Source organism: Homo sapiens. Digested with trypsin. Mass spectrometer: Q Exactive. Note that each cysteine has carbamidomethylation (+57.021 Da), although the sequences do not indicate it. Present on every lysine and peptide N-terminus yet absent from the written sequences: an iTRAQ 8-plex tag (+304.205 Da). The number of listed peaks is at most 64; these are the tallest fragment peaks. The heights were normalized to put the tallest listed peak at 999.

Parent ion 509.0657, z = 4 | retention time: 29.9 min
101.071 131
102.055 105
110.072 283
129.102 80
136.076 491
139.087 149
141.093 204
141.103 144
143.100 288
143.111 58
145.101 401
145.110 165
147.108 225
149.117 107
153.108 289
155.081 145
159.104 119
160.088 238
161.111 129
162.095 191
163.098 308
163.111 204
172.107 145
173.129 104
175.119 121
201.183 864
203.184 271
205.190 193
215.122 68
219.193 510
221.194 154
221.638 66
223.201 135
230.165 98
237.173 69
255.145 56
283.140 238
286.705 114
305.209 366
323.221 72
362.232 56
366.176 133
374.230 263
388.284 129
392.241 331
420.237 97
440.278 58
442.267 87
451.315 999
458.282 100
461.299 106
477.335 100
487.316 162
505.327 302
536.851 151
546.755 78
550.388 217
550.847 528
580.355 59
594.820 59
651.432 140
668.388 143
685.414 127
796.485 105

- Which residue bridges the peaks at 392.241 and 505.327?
  For a gap of 113.086, the match is leucine or isoleucine (L/I), with residue mass 113.084.

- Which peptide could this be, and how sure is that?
  SIYKPGQTVK
Conf.: firm

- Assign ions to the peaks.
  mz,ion
101.071,imm Q
136.076,imm Y
283.140,int(PGQ)
305.209,cleaved tag
392.241,b1
451.315,y1
458.282,y6-H2O++
477.335,a2
487.316,b2-H2O
505.327,b2
550.388,y2
550.847,b4++
651.432,y3
668.388,b3

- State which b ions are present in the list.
  b1, b2, b3 and b4.

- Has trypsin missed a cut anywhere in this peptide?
  Count: 0.